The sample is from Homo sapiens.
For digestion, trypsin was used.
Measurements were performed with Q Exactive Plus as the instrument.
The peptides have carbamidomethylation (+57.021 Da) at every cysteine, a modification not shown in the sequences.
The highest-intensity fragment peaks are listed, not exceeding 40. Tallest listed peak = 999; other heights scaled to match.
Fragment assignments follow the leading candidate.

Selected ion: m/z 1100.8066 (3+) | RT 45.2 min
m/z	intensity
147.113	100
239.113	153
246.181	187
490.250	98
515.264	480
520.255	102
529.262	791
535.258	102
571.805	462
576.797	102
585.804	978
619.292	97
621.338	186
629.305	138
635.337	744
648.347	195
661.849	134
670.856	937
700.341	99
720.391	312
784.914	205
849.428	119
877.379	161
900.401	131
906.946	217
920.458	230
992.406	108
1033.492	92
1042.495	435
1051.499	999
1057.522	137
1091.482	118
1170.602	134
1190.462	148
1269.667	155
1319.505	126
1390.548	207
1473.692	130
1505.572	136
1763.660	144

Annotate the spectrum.
y1 = 147.113 | y2 = 246.181 | y4 = 490.250 | b11-H2O 2+ = 520.255 | b11 2+ = 529.262 | b6 = 535.258 | b12-H2O 2+ = 576.797 | b12 2+ = 585.804 | y5 = 619.292 | b13 2+ = 635.337 | b7 = 648.347 | b14-H2O 2+ = 661.849 | b14 2+ = 670.856 | b15 2+ = 720.391 | b16 2+ = 784.914 | b17 2+ = 849.428 | y7 = 877.379 | b18 2+ = 906.946 | b10 = 920.458 | y8 = 992.406 | b11 = 1057.522 | b12 = 1170.602 | y10-H3PO4 = 1190.462 | b13 = 1269.667 | y11-H3PO4 = 1319.505 | y12-H3PO4 = 1390.548 | y13-H3PO4 = 1505.572 | y15-H3PO4 = 1763.660

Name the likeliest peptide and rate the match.
GSGPVHISGQHLVAVEEDAES[Phospho]EDEEEEDVK - near certain, 99%

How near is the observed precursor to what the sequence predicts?
We calculate m/z 1100.8070, so the error is -0.3 ppm.

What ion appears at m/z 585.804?
mz=585.804; ion=b12 2+; description=the first 12 residues (GSGPVHISGQHL), charge 2+

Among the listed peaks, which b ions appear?
b6, b7, b10, b11, b12, b13, b14, b15, b16, b17 and b18.

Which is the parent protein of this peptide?
Nucleophosmin (NPM1, P06748), residues 105 to 134.